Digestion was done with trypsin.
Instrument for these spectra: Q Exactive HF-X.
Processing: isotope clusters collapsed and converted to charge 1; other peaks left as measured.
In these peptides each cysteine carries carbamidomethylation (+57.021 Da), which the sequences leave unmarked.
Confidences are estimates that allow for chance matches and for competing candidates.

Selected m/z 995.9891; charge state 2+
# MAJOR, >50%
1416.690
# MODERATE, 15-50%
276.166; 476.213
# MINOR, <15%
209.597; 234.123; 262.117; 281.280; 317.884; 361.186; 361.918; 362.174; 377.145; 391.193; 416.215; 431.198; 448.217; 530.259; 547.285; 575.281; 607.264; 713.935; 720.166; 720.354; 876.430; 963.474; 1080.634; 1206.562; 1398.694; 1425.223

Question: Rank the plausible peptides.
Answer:
  VDFNVPLNESGVITDDTR: confident

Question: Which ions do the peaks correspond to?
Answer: y2 at 276.166; y3 at 391.193; y5 at 607.264; y6 at 720.354; y8 at 876.430; y9 at 963.474; y11 at 1206.562; y13 at 1416.690; b3 at 362.174; b4 at 476.213; b5 at 575.281; y13-H2O at 1398.694; a4 at 448.217; a5 at 547.285; FN-CO internal at 234.123; FN internal at 262.117; FNV internal at 361.186; DFN internal at 377.145

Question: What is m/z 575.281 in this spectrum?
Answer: Ion: b5. m/z: 575.281. Corresponds to the first 5 residues (VDFNV), charge 1+.

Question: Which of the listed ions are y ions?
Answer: y2, y3, y5, y6, y8, y9, y11 and y13.

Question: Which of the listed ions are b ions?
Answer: b3, b4 and b5.